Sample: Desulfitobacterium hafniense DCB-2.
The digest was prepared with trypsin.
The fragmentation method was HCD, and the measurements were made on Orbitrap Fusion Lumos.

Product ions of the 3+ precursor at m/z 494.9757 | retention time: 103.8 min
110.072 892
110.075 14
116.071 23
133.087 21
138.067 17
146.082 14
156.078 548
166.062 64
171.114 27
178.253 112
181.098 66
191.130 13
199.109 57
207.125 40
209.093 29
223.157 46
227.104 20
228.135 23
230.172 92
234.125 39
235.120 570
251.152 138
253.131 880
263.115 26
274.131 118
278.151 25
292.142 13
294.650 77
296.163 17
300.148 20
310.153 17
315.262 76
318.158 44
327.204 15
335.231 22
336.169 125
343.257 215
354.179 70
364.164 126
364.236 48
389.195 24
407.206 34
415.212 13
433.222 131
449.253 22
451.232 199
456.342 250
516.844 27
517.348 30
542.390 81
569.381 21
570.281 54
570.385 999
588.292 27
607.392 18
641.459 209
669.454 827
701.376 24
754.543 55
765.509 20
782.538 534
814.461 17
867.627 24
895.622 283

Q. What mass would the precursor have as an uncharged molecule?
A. 1481.905 Da, where the mass equals 3 times (m/z − 1.00728).

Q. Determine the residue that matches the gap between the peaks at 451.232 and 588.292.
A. Here the gap is 137.060, a match for histidine (H) with its residue mass of 137.059.

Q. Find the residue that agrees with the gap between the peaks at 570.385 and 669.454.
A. The gap amounts to 99.069; the matching residue is valine (V) at residue mass 99.068.

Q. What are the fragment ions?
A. [(156.078, "y1 +H"), (253.131, "y2 +P"), (354.179, "y3 +T"), (451.232, "y4 +P"), (588.292, "y5 +H"), (294.650, "y5^2"), (701.376, "y6 +L"), (814.461, "y7 +L"), (343.257, "b1 +(tmt)-I"), (456.342, "b2 +L"), (570.385, "b3 +N"), (669.454, "b4 +V"), (782.538, "b5 +L"), (895.622, "b6 +L"), (516.844, "b7^2 +H"), (138.067, "y1-18"), (235.120, "y2-18"), (336.169, "y3-18"), (433.222, "y4-18"), (570.281, "y5-18"), (765.509, "b5-17"), (315.262, "a1"), (542.390, "a3"), (641.459, "a4"), (754.543, "a5"), (867.627, "a6"), (171.114, "int PT-28"), (181.098, "int PT-18"), (199.109, "int PT"), (223.157, "int LH-28"), (228.135, "int LN"), (251.152, "int LH"), (278.151, "int PTP-18"), (296.163, "int PTP"), (327.204, "int LNV"), (364.236, "int LLH"), (449.253, "int LHPT"), (110.072, "imm. H"), (230.172, "tag ion"), (517.348, "b7^2 isotope")]

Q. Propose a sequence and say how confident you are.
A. (tmt)-ILNVLLHPTPH
Confidence in the match: firm, 99%

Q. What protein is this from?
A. Polysulphide reductase NrfD (Dhaf_0260, B8G0Q9), residues 113 to 123.

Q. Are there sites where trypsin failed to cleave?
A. No.